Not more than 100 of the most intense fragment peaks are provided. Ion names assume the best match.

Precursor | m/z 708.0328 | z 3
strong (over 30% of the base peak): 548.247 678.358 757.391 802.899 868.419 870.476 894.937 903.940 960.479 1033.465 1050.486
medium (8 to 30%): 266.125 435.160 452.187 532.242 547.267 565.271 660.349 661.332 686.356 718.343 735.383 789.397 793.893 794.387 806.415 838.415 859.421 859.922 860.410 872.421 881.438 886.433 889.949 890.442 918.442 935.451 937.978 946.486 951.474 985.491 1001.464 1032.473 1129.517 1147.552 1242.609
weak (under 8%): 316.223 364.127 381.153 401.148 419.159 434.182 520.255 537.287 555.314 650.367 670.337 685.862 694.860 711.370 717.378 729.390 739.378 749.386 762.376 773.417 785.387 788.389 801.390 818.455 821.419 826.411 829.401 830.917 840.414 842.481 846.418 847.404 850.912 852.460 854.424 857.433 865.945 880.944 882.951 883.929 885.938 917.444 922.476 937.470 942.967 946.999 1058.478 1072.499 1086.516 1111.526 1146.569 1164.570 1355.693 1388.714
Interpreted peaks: {"316.223": "y(3)", "266.125": "b(2)", "381.153": "b(3)", "452.187": "b(4)", "565.271": "b(5)", "678.358": "b(6)", "735.383": "b(7)", "806.415": "b(8)", "935.451": "b(9)", "1050.486": "b(10)", "1388.714": "b(13)", "694.860": "b(13)++", "802.899": "b(15)++", "868.419": "b(16)++", "903.940": "b(17)++", "960.479": "b(18)++", "364.127": "b(3)-NH3", "434.182": "b(4)-H2O", "435.160": "b(4)-NH3", "547.267": "b(5)-H2O", "548.247": "b(5)-NH3", "660.349": "b(6)-H2O", "661.332": "b(6)-NH3", "718.343": "b(7)-NH3", "789.397": "b(8)-NH3", "917.444": "b(9)-H2O", "918.442": "b(9)-NH3", "1032.473": "b(10)-H2O", "1033.465": "b(10)-NH3", "1129.517": "b(11)-H2O", "685.862": "b(13)-H2O++", "686.356": "b(13)-NH3++", "793.893": "b(15)-H2O++", "794.387": "b(15)-NH3++", "859.421": "b(16)-H2O++", "894.937": "b(17)-H2O++", "951.474": "b(18)-H2O++", "419.159": "internal SEMA", "555.314": "internal PKLSE", "859.922": "b(16)-H2O++ 13C"}
Peptide: QHDALLGAEDPKLSEMALLA
Confidence: 99%
Alternative assignments: n/a
Molecular formula: C92H152N24O31S; Calculated mass: 2121.0776 Da; Intensity explained: 66%; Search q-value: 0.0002; Protein: Propionyl-CoA carboxylase, alpha subunit (pccA, Q1DDA2); Protein positions: 445-464; Precursor neutral mass: 2121.077 Da

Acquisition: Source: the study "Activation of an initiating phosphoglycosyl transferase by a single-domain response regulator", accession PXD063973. Sample source (organism): Myxococcus xanthus DK 1622. The sample: strain: DK1622 background; material: cells. The proteins had been digested by trypsin. Fragmentation was carried out by HCD, with Orbitrap Exploris 480 as the instrument.